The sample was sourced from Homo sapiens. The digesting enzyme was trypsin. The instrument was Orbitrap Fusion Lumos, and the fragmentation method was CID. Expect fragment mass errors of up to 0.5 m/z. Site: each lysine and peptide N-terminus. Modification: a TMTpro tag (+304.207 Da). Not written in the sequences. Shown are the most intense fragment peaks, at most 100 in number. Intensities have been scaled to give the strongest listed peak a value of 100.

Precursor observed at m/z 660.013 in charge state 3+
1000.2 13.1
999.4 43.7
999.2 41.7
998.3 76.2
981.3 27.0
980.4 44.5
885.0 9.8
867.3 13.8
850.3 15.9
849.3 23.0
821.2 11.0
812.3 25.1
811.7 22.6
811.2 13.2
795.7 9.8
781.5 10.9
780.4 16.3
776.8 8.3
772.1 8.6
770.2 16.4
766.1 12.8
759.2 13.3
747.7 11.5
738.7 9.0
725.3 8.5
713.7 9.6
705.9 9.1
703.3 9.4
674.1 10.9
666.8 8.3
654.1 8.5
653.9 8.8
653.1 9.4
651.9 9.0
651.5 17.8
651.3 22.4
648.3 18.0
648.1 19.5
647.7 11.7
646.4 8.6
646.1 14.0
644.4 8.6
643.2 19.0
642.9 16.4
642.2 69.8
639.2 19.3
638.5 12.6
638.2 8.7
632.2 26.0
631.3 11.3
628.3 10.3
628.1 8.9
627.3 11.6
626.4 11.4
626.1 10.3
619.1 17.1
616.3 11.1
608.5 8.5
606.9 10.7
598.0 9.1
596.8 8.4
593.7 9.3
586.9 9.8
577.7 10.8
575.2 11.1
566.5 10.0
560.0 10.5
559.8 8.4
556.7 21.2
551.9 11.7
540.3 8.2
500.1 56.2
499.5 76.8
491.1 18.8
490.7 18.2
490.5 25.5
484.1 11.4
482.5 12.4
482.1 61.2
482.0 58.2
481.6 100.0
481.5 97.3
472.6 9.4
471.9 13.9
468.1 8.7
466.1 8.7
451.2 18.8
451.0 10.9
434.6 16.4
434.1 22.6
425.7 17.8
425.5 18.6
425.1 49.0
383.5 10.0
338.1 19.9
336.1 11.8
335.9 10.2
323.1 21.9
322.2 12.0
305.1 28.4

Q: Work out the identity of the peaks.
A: {"y2 +YR": 338.1, "y5 +STL": 639.2, "y6 +M": 770.2, "y8 +PM": 998.3, "y8^2": 499.5, "y10^2 +TL": 606.9, "b4": 867.3, "b5 +L": 980.4, "b9^2": 713.7, "y3 or y7^2": 451.2, "b5+i": 981.3, "y8+i": 999.2}

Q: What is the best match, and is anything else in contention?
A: WQFTLPMMSTLYR
Estimated confidence: 0.99
Competing matches: none found